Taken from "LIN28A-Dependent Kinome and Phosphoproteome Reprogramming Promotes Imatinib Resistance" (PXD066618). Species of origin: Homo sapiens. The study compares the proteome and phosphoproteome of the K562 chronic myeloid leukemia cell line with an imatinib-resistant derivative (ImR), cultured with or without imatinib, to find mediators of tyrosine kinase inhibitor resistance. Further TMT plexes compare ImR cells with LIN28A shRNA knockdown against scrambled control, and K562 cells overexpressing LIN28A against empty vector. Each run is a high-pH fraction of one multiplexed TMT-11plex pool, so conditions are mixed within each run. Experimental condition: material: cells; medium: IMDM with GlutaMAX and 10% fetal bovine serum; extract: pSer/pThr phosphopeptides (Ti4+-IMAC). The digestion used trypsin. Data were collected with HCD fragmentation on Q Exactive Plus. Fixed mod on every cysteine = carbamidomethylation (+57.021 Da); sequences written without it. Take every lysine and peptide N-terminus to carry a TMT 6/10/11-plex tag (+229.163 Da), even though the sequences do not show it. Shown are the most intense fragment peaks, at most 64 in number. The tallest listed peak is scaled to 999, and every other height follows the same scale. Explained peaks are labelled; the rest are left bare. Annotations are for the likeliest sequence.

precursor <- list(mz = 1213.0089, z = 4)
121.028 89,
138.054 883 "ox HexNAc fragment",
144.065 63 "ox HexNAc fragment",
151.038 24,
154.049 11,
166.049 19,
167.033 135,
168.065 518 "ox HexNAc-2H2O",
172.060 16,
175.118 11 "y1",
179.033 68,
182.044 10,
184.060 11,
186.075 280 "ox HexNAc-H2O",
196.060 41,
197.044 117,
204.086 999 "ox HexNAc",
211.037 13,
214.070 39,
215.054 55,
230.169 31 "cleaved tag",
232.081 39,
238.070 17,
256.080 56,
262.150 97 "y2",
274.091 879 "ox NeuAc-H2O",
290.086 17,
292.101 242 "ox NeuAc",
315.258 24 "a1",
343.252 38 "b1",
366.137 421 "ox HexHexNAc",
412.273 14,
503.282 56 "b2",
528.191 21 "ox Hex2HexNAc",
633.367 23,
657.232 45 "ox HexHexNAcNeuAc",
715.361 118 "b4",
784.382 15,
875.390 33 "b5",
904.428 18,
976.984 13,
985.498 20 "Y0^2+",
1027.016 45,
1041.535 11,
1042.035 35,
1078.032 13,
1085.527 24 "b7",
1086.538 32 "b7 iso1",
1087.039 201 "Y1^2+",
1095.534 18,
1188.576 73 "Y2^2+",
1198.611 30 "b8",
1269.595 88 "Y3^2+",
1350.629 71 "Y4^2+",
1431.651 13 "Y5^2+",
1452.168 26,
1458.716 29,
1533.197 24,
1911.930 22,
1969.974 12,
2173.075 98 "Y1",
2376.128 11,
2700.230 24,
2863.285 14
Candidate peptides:
1. LCPDCPLLAPLNDSR with an N-glycan of about 2879 Da, composition not settled	90%